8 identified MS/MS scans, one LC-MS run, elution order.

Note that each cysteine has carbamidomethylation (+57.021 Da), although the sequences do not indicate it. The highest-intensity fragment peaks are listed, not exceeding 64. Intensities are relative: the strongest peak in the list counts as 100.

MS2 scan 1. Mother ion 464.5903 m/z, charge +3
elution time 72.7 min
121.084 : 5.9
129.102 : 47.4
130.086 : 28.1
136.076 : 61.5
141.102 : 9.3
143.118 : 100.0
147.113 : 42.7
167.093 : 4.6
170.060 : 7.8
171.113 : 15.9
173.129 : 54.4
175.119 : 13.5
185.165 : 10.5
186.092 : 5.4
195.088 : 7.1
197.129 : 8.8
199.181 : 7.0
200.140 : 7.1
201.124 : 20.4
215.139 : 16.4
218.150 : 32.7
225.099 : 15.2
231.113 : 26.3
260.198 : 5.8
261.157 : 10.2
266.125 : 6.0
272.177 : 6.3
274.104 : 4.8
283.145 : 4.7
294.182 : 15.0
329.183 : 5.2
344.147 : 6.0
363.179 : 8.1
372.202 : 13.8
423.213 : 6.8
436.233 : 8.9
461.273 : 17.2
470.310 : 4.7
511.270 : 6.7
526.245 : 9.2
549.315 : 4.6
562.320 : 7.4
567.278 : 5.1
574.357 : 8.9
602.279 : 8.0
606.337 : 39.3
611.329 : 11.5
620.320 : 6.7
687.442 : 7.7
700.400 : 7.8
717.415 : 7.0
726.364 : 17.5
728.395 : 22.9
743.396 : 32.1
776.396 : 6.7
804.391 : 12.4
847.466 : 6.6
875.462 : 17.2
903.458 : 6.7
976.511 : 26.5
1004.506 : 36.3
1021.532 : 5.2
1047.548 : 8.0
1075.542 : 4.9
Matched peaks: 143.118 a2; 129.102 y1-H2O; 147.113 y1; 1004.506 y8-NH3; 218.150 y2; 130.086 y1-NH3; 201.124 y2-NH3; 171.113 b2; 611.329 y10^2+; 200.140 y2-H2O; 511.270 y8^2+; 1021.532 y8; 329.183 y3-H2O; 470.310 internal TVLR
Peptide call: GITVLREEFEAK
ID confidence: 0.90

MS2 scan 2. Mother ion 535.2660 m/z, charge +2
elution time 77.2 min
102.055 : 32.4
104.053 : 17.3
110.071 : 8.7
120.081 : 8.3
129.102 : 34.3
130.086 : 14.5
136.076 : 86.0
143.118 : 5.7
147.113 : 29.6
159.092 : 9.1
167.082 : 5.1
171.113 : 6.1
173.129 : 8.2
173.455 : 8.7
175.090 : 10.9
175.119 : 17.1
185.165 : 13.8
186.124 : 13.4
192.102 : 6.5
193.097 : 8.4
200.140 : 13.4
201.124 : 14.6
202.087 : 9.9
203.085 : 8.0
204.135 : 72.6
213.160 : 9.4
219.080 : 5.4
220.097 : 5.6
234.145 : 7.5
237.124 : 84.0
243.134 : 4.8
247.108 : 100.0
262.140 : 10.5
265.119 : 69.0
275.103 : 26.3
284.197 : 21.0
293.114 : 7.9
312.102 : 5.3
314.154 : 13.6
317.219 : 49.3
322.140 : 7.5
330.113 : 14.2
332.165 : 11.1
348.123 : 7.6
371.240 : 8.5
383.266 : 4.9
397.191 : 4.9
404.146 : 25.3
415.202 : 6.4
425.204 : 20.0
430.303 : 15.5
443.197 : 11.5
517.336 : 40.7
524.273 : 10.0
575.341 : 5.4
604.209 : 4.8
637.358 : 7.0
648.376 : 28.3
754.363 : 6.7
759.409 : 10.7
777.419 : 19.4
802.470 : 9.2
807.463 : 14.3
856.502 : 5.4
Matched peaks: 136.076 Y immonium; 204.135 y2; 265.119 a2; 317.219 y3; 517.336 y5; 129.102 y1-H2O; 102.055 a1; 147.113 y1; 648.376 y6; 275.103 b2-H2O; 404.146 b3-H2O; 284.197 internal LLG; 777.419 y7; 104.053 M immonium; 430.303 y4; 201.124 internal SL; 130.086 y1-NH3; 330.113 internal EMS-H2O; 314.154 internal MSL-H2O; 186.124 y2-H2O; 332.165 internal MSL; 759.409 y7-H2O; 173.129 internal SL-CO; 293.114 b2; 348.123 internal EMS; 171.113 internal LG; 143.118 internal LG-CO; 219.080 internal MS
Peptide call: EYEMSLLGK
ID confidence: 0.99

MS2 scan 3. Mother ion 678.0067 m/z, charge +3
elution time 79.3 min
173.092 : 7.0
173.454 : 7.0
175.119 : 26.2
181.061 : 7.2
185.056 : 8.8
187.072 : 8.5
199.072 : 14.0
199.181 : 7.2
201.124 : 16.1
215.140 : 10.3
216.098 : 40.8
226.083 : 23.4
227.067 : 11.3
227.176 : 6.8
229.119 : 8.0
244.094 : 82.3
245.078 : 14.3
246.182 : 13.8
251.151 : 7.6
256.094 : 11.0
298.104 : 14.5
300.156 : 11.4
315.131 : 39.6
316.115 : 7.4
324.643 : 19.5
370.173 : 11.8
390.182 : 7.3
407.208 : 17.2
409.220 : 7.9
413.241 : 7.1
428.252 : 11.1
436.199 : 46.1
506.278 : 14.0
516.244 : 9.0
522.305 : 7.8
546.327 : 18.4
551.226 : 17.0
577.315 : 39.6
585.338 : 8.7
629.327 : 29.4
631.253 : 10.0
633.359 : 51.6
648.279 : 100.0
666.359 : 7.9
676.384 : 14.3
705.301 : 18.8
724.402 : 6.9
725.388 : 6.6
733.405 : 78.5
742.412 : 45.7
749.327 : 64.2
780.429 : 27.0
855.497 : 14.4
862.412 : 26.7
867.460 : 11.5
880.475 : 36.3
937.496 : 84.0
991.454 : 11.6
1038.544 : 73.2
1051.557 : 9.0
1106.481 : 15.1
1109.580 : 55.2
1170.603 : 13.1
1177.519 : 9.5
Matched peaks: 648.279 y5; 749.327 y6; 436.199 y3; 742.412 b7; 629.327 b6; 862.412 y7; 175.119 y1; 324.643 y5^2+; 551.226 y4; 1106.481 y9; 298.104 internal ADE-H2O; 855.497 b8; 1170.603 b11; 370.173 b4-NH3; 991.454 y8; 300.156 internal GEI; 428.252 b8^2+; 631.253 y5-NH3; 1177.519 y10; 516.244 b5; 185.056 b2-NH3; 316.115 internal ADE; 413.241 internal GEIL; 724.402 b7-H2O; 725.388 b7-NH3
Peptide call: NSKGEILLADEITPDTCR
ID confidence: 0.99
Likely also present: SGLGTLHLTGNNSFSGGSVVK/3 at m/z 678.02, with 246.182 y2; 546.327 y6; 633.359 y7; 666.359 b7; 780.429 y8; 867.460 y9; 1051.557 b11

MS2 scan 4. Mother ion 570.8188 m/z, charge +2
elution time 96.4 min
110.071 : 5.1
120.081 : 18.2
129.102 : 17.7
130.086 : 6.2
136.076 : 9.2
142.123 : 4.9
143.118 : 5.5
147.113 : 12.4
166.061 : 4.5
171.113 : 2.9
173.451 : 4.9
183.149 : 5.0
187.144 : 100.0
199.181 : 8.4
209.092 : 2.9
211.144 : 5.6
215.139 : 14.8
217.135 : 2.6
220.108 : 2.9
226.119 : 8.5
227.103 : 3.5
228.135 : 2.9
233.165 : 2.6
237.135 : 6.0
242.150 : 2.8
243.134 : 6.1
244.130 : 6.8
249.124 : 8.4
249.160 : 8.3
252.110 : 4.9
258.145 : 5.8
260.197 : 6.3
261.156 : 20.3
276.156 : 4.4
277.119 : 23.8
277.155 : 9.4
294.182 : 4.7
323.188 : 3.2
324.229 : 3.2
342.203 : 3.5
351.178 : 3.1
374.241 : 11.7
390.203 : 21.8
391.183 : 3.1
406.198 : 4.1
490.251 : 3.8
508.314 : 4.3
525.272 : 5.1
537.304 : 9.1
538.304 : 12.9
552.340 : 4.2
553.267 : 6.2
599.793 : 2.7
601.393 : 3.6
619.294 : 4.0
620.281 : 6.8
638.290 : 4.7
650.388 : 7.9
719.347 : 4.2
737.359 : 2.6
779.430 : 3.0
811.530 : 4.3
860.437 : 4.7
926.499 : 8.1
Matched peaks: 187.144 a2; 277.119 internal FE; 390.203 internal IFE; 261.156 y2; 120.081 F immonium; 129.102 y1-H2O; 215.139 b2; 147.113 y1; 374.241 y3; 277.155 internal LY; 136.076 Y immonium; 537.304 y4; 249.124 internal FE-CO; 249.160 internal LY-CO; 926.499 y7; 650.388 y5; 244.130 y2-NH3; 553.267 internal FELY; 130.086 y1-NH3; 243.134 internal EL; 406.198 internal ELY; 779.430 y6; 228.135 internal IN
Peptide call: TIFELYINK
ID confidence: 0.99

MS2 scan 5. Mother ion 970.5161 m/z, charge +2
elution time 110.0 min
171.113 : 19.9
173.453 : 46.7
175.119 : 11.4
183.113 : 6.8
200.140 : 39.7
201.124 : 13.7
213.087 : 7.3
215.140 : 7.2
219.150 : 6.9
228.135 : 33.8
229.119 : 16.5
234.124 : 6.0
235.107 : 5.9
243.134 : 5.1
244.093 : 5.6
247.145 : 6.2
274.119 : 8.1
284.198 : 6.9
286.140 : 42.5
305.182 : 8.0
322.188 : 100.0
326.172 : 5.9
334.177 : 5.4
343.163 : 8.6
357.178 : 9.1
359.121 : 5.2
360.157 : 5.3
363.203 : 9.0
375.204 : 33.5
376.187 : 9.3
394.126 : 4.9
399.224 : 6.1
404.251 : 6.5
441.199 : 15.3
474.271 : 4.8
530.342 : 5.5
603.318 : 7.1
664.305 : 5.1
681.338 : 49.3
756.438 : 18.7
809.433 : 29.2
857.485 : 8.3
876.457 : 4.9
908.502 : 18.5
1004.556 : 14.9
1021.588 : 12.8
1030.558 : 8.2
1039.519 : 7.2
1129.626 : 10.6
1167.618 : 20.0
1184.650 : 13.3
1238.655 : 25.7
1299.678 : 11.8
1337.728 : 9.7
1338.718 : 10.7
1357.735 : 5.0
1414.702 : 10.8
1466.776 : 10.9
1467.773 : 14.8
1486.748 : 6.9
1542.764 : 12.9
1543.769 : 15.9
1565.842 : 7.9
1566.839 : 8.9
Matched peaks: 200.140 a2; 228.135 b2; 375.204 b3; 1238.655 y10; 1167.618 y9; 756.438 y6; 1004.556 y8; 1467.773 y12 isotope; 1466.776 y12; 1337.728 y11; 376.187 internal FVE; 357.178 internal ENI; 1566.839 y13 isotope; 857.485 y7; 1565.842 y13; 603.318 b5; 530.342 y4; 334.177 internal VAY; 474.271 b4
Peptide call: NIFVEVAYFTPENIRK
ID confidence: 0.99
Likely also present: GLDLGADDYLVKPFDFR/2 at m/z 970.99, with 171.113 b2; 175.119 y1; 286.140 b3; 322.188 y2; 399.224 b4; 681.338 y5; 809.433 y6; 908.502 y7; 1021.588 y8; 1184.650 y9; 1299.678 y10; 1414.702 y11; 1542.764 y13

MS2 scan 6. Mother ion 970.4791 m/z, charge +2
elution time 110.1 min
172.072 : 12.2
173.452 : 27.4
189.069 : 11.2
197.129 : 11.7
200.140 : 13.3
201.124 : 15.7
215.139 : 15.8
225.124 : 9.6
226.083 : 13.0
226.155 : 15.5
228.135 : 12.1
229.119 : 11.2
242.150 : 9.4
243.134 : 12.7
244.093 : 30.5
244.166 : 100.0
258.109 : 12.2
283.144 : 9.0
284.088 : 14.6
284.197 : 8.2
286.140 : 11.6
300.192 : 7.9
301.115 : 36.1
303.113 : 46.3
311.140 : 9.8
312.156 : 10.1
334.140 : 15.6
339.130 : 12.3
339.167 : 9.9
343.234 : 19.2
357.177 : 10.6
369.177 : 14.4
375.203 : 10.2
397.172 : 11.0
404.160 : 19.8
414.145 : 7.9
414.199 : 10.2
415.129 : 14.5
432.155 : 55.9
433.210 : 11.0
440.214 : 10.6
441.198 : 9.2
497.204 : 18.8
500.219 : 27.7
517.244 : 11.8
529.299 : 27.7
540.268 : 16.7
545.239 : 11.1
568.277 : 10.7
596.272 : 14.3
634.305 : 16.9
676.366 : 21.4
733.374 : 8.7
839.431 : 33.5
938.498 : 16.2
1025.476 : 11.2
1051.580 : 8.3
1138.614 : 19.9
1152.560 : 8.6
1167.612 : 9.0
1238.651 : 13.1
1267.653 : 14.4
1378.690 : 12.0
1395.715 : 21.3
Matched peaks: 244.166 y2; 432.155 b4; 303.113 b3; 301.115 internal GNE; 839.431 y7; 244.093 internal NE; 529.299 y5; 676.366 y6; 1395.715 y12; 1138.614 y10; 404.160 a4; 343.234 y3; 497.204 internal YFGE; 938.498 y8; 215.139 internal EI-CO; 201.124 internal SL; 334.140 internal FGE; 226.155 y2-H2O; 415.129 b4-NH3; 1267.653 y11; 226.083 internal NE-H2O; 243.134 internal EI; 258.109 internal QE; 172.072 internal GN; 1378.690 y12-NH3; 517.244 a5; 197.129 internal VP; 286.140 internal GEV; 229.119 internal EV; 189.069 b2; 545.239 b5; 433.210 internal FGEV; 357.177 internal NEI; 414.199 internal GNEI; 339.167 internal NEI-H2O; 311.140 internal YF; 225.124 internal EI-H2O; 242.150 internal IQ; 283.144 internal YF-CO; 1051.580 y9; 414.145 b4-H2O; 300.192 internal SLV
Peptide call: MGNEIQESLVYFGEVPK
ID confidence: 0.99

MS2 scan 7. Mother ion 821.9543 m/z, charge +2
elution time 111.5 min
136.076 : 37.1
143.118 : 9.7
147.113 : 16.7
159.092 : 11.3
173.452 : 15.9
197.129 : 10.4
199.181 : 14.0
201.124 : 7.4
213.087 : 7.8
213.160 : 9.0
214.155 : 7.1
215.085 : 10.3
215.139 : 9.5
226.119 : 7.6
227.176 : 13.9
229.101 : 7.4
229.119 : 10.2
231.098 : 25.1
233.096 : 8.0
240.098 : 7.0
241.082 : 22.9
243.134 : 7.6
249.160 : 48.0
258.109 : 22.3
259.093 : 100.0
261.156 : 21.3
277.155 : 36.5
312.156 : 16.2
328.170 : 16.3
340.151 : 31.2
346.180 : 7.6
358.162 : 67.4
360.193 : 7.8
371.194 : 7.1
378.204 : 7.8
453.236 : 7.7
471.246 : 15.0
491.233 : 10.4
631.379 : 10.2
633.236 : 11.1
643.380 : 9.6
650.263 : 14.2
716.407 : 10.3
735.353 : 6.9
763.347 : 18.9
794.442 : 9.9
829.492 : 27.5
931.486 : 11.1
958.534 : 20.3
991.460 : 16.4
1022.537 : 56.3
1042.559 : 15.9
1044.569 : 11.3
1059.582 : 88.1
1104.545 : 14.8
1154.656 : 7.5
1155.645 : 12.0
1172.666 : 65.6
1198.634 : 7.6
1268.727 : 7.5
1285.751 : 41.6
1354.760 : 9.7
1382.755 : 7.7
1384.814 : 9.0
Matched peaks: 259.093 b2; 1059.582 y9; 358.162 b3; 1172.666 y10; 1285.751 y11; 340.151 b3-H2O; 829.492 y7; 231.098 a2; 241.082 b2-H2O; 261.156 y2; 958.534 y8; 147.113 y1; 1042.559 y9-NH3; 471.246 b4; 199.181 internal LL-CO; 227.176 internal LL; 1155.645 y10-NH3; 197.129 internal LT-H2O; 716.407 y6; 229.119 internal EV; 1354.760 a12; 643.380 y11^2+; 215.139 internal LT; 1384.814 y12; 213.160 internal VL; 1382.755 b12; 453.236 b4-H2O; 243.134 internal EI; 1198.634 b10; 1268.727 y11-NH3; 1154.656 y10-H2O; 201.124 internal EV-CO
Peptide call: EEVLLTEIRDALNK
ID confidence: 0.99

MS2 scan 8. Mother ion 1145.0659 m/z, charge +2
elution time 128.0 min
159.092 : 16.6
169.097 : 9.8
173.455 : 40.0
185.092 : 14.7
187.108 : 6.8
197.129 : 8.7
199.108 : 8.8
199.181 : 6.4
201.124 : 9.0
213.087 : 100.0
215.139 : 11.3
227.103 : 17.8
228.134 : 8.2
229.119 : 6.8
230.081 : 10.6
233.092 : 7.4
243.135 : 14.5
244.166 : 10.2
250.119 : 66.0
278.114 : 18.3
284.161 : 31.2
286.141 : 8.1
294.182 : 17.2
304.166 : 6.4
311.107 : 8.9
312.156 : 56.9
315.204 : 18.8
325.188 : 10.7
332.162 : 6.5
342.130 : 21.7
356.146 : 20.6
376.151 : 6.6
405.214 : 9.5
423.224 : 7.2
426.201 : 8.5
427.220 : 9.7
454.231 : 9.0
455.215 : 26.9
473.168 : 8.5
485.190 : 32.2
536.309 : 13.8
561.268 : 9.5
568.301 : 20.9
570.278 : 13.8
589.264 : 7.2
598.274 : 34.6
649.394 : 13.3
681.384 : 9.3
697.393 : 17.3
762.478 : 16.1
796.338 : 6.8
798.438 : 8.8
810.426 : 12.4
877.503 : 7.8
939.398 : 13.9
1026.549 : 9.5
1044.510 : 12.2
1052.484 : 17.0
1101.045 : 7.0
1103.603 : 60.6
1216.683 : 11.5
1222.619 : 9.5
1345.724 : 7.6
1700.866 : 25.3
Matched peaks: 250.119 a2; 1103.603 y9; 312.156 internal PDV; 598.274 internal PEEEL; 485.190 internal PEEE; 455.215 internal VPEE; 1700.866 y14; 342.130 internal PED; 568.301 internal PEDII; 356.146 internal PEE; 278.114 b2; 294.182 y2; 762.478 y6; 536.309 y4; 649.394 y5; 1216.683 y10; 561.268 a5; 405.214 y3-H2O; 681.384 internal PEDIIL; 473.168 b4-NH3; 877.503 y7; 1345.724 y11; 589.264 b5; 423.224 y3; 376.151 internal YPD
Peptide call: NYPDVPEEELPEDIILEFK
ID confidence: 0.99

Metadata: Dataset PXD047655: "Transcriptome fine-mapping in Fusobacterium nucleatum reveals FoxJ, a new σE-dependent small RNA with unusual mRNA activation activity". The material is from Fusobacterium nucleatum subsp. nucleatum ATCC 23726. Conditions of this sample: strain: ATCC 23726; material: cells; genome: NZ_CP028109.1. Digestion protease: trypsin. The instrument in this experiment was Orbitrap Fusion; ions were fragmented by HCD.